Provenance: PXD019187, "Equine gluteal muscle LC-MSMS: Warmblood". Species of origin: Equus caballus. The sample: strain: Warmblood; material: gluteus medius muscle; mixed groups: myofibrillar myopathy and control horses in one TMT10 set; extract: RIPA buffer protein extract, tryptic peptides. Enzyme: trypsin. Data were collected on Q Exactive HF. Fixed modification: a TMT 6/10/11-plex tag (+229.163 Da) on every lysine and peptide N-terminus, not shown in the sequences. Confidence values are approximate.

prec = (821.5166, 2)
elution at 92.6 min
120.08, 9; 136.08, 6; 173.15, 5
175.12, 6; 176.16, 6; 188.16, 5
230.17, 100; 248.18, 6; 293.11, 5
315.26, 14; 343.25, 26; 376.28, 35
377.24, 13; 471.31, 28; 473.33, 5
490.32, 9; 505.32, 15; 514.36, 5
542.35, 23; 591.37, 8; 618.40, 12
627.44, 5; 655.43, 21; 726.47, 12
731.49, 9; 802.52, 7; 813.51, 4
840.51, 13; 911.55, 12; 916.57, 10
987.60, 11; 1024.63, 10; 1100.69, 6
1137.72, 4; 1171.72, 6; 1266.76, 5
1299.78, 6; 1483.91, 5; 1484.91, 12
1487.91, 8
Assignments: 230.17 cleaved tag; 315.26 a1; 343.25 b1; 376.28 y1; 471.31 b2; 505.32 y2; 514.36 a3; 542.35 b3; 618.40 y3; 627.44 a4; 655.43 b4; 726.47 b5; 731.49 y4; 802.52 y5; 840.51 b6; 911.55 b7; 916.57 y6; 987.60 y7; 1024.63 b8; 1100.69 y8; 1137.72 b9; 1171.72 y9; 1266.76 b10; 1299.78 y10
Putative IDs:
* LQALANALLEK (high)
Chemical formula: C69[13C]8H134N16[15N]2O20 | Intensity explained: 78% | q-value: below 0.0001 | Source protein: SPG7 matrix AAA peptidase subunit, paraplegin (SPG7, A0A5F5PJ14) | Residues: 686-696 | Measured neutral mass: 1641.019 Da | Order not shown by the fragments: none